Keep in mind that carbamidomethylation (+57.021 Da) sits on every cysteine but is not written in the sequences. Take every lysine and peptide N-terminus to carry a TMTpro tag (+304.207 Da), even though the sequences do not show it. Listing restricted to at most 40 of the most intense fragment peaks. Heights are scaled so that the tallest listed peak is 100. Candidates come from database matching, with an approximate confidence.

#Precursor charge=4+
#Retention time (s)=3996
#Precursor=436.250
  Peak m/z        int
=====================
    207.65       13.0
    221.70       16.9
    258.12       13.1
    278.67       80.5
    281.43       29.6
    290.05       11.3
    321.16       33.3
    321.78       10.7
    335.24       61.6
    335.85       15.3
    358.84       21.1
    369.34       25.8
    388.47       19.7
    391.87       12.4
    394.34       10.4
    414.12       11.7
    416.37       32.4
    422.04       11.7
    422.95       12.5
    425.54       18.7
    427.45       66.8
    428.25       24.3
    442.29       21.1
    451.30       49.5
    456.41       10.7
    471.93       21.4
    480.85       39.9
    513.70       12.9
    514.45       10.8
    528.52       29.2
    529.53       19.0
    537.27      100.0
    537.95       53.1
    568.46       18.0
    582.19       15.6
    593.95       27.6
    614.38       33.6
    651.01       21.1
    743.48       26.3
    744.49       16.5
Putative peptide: HNLIEDHQK 99%
Modified residues: only the fixed ones
Monoisotopic mass: 1740.9768 Da
Explained intensity: 52%
Bond coverage: 8 of 8
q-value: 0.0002
From protein: Pericentrin (PCNT, O95613)
Species: Homo sapiens
Neutral mass: 1740.971 Da
Stretches of unproven order: none
Fragment assignments:
537.27: y6++
278.67: b2++
335.24: b3++
451.30: y1
480.85: y5++
321.16: y5+++
416.37: y4++
593.95: y7++
651.01: y8++
358.84: y3++ or y6+++
442.29: b1
221.70: b1++
582.19: b7++
513.70: b6++
391.87: b4++
456.41: b5++

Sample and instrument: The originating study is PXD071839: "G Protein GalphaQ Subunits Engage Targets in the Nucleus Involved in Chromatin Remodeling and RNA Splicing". Biological source: Homo sapiens. Biotin labeling (500 µM, 1 h), streptavidin pulldown, on-bead trypsin digestion, TMT10plex labeling, high-pH reversed-phase fractionation into 8 fractions; nano-LC C18 on Orbitrap Fusion with multinotch SPS-MS3; Proteome Discoverer 2.4. The sample: strain: HEK293A; material: cells; extract: streptavidin pulldown of biotinylated proteins; multiplexed conditions: Galphaq(Q209L)-TurboID, Galphaq(wild type)-TurboID, TurboID-CaaX control. Digestion protease: trypsin. Instrument = Orbitrap Fusion; fragmentation = CID. Fragments were measured at unit resolution, so match them within 0.5 m/z.